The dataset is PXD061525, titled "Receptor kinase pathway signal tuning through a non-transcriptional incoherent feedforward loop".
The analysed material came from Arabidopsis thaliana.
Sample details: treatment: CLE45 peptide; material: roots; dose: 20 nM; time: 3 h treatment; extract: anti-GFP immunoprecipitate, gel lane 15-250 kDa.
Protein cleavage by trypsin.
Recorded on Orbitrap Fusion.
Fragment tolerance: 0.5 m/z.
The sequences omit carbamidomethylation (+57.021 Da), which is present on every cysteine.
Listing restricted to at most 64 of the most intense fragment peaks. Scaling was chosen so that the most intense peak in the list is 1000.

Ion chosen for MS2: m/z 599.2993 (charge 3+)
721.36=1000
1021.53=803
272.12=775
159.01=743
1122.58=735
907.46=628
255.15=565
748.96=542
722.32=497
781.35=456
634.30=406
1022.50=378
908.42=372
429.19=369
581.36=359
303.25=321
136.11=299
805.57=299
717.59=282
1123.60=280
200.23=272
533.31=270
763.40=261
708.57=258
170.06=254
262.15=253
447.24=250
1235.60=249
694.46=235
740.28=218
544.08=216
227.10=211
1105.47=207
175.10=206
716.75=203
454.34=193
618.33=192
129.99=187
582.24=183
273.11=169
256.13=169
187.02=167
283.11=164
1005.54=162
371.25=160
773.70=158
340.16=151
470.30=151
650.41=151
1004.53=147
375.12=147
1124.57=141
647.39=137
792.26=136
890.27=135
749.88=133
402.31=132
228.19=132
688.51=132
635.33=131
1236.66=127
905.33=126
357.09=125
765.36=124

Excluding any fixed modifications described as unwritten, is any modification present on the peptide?
Yes, oxidation on M5.

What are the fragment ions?
imm(W) 159.01, y1 175.10, a2 272.12, y2 303.25, b3 357.09, y9 3+ 375.12, y7 2+ 454.34, y4 533.31, y10 2+ 618.33, y5 634.30, y5 iso1 635.33, y6 721.36, y6 iso1 722.32, y13 2+ 748.96, y14 2+ 805.57, y7 907.46, y7 iso1 908.42, y8-NH3 1004.53, y8 1021.53, y8 iso1 1022.50, y9 1122.58, y9 iso1 1123.60, y10 1235.60, y10 iso1 1236.66

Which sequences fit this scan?
1. WLGGM(ox)LTNWSTTEKR (near certain)